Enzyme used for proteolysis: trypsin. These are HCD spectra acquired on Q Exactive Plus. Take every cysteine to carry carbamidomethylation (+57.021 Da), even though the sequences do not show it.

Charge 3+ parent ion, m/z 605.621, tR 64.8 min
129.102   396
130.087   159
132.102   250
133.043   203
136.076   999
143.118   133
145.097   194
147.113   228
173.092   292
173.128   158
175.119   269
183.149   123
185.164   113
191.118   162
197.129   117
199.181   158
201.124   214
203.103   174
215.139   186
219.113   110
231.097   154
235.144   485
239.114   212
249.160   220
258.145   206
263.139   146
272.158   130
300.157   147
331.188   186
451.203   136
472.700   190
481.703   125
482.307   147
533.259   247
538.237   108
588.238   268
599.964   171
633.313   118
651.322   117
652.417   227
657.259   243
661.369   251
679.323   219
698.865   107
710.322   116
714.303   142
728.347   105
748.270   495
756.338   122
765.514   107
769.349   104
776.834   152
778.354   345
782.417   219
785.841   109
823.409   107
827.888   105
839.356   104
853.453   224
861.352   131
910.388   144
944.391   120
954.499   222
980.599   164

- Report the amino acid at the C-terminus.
  Residue: leucine or isoleucine (L/I).

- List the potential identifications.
  HTSFDCITAGGQHASIL (prob. 99%)

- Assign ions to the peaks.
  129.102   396 unknown
130.087   159 unknown
132.102   250 y1
133.043   203 imm. C(cam)
136.076   999 unknown
143.118   133 unknown
145.097   194 unknown
147.113   228 unknown
173.092   292 unknown
173.128   158 unknown
175.119   269 unknown
183.149   123 unknown
185.164   113 unknown
191.118   162 unknown
197.129   117 unknown
199.181   158 unknown
201.124   214 unknown
203.103   174 unknown
215.139   186 unknown
219.113   110 unknown
231.097   154 unknown
235.144   485 unknown
239.114   212 b2
249.160   220 unknown
258.145   206 unknown
263.139   146 unknown
272.158   130 internal ASI
300.157   147 unknown
331.188   186 unknown
451.203   136 unknown
472.700   190 b8-H2O++
481.703   125 b8++
482.307   147 unknown
533.259   247 unknown
538.237   108 unknown
588.238   268 b5
599.964   171 unknown
633.313   118 unknown
651.322   117 unknown
652.417   227 unknown
657.259   243 unknown
661.369   251 unknown
679.323   219 unknown
698.865   107 unknown
710.322   116 unknown
714.303   142 unknown
728.347   105 unknown
748.270   495 b6
756.338   122 unknown
765.514   107 unknown
769.349   104 unknown
776.834   152 b15-H2O++
778.354   345 unknown
782.417   219 y8
785.841   109 b15++
823.409   107 unknown
827.888   105 unknown
839.356   104 unknown
853.453   224 y9
861.352   131 b7
910.388   144 unknown
944.391   120 b8-H2O
954.499   222 y10
980.599   164 unknown

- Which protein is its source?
  Xaa-Pro dipeptidase (GL50803_0017327, A8BK79, Giardia intestinalis), residues 199 to 215.